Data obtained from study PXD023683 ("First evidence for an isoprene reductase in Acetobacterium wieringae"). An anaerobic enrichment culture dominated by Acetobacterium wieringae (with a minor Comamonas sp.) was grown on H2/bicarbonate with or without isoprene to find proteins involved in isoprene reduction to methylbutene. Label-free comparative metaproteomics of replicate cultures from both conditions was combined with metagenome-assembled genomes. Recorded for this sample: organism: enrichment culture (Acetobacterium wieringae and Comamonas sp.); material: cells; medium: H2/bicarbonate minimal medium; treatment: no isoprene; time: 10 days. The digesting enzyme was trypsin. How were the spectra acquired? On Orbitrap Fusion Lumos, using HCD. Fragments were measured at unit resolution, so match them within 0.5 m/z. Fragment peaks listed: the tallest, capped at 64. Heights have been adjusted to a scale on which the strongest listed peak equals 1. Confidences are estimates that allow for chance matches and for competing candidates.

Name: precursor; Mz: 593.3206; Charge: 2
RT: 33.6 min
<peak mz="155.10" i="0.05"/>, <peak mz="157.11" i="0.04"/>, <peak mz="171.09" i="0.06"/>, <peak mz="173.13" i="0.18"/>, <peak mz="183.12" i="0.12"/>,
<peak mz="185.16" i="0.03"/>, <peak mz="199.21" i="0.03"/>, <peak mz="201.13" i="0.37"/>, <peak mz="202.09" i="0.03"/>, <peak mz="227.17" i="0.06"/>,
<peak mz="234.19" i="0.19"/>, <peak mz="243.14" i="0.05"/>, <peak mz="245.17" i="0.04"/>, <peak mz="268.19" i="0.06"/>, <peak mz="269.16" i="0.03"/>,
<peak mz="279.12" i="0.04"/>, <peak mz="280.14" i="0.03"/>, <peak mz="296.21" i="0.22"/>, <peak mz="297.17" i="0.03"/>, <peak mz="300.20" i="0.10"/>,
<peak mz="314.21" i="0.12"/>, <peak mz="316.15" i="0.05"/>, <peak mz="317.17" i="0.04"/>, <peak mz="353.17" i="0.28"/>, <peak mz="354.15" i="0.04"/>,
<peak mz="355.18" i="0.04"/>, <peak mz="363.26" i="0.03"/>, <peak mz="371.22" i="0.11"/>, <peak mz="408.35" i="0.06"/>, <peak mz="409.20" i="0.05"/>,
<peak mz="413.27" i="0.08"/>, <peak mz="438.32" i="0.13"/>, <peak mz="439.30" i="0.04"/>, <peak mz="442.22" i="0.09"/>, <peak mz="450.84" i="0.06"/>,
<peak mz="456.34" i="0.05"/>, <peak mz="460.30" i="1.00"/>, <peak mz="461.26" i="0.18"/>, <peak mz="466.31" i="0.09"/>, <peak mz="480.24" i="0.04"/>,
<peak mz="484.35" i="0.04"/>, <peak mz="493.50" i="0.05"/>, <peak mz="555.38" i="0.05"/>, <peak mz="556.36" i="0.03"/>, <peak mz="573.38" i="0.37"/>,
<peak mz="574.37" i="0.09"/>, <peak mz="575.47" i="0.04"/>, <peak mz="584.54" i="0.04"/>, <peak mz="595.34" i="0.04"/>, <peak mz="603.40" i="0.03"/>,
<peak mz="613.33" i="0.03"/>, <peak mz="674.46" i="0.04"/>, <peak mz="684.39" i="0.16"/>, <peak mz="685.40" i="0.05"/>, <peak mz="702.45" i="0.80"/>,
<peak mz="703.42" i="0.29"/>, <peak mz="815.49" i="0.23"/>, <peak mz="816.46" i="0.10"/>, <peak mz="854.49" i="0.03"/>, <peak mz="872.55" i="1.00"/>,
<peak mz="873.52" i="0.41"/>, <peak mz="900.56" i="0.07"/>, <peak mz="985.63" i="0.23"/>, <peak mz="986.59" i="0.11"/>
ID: EALGIELPESK (confident)
Modified residues: none | Mass error: -1.9 ppm | Intensity explained: 82% | Backbone bonds with an ion: 8 of 10 | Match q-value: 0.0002 | Order taken from the database: E1-A2, S10-K11
Fragment assignments: 173.13 a2 | 183.12 b2-H2O | 201.13 b2 | 234.19 y2 | 296.21 b3-H2O | 314.21 b3 | 353.17 b4-H2O | 354.15 b4-H2O isotope | 363.26 y3 | 371.22 b4 | 408.35 y7 2+ | 442.22 y4-H2O | 456.34 a5 | 460.30 y4 | 461.26 y4 isotope | 466.31 b5-H2O | 484.35 b5 | 555.38 y5-H2O | 573.38 y5 | 574.37 y5 isotope | 595.34 b6-H2O | 613.33 b6 | 684.39 y6-H2O | 702.45 y6 | 703.42 y6 isotope | 815.49 y7 | 816.46 y7 isotope | 854.49 y8-H2O | 872.55 y8 | 873.52 y8 isotope | 985.63 y9 | 986.59 y9 isotope